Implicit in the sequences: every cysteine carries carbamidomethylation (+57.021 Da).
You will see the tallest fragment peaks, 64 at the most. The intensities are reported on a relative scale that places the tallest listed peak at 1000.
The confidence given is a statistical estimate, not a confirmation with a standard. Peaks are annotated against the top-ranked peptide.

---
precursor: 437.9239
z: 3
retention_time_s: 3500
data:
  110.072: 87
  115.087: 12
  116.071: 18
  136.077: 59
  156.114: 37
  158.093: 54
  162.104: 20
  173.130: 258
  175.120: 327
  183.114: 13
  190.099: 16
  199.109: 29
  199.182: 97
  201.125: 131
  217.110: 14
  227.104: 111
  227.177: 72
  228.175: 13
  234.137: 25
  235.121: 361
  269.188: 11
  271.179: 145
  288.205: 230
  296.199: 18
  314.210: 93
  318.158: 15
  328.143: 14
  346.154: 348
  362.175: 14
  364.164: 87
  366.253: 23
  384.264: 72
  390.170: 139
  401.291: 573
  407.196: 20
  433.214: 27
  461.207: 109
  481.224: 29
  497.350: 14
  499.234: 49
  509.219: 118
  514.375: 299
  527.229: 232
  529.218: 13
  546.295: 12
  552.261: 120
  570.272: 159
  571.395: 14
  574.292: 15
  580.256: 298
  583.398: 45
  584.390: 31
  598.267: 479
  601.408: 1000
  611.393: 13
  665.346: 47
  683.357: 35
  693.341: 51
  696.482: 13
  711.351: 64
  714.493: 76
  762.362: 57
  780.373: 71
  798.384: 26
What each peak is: 158.093 -> y1-17, 175.120 -> y1, 271.179 -> y2-17, 288.205 -> y2, 384.264 -> y3-17, 401.291 -> y3, 497.350 -> y4-17, 514.375 -> y4
Interpretation: ACPELARLLLR
Est. probability: 0.90
Formula: C57H102N18O15S
Precursor mass error: +0.5 ppm
Intensity explained: 24%
Cleavages seen: 4 of 10
Protein match: Ankyrin repeat and SOCS box protein 18 (ASB18, A0A6J2CSP0)
Protein positions: 304-314
Stretches of unproven order: A1-R7

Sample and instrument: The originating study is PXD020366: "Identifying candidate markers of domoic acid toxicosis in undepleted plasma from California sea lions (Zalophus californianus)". This sample is of Zalophus californianus origin. Re-analysis of undepleted plasma from California sea lions with or without chronic domoic acid toxicosis, to find candidate protein markers of the disease. 31 plasma samples (14 with toxicosis, 17 without) were analysed in randomized order by label-free shotgun proteomics, with a pooled sample as technical replicate. Experimental condition: material: plasma, undepleted. Proteins were cut into peptides with trypsin. MS used: Orbitrap Fusion Lumos.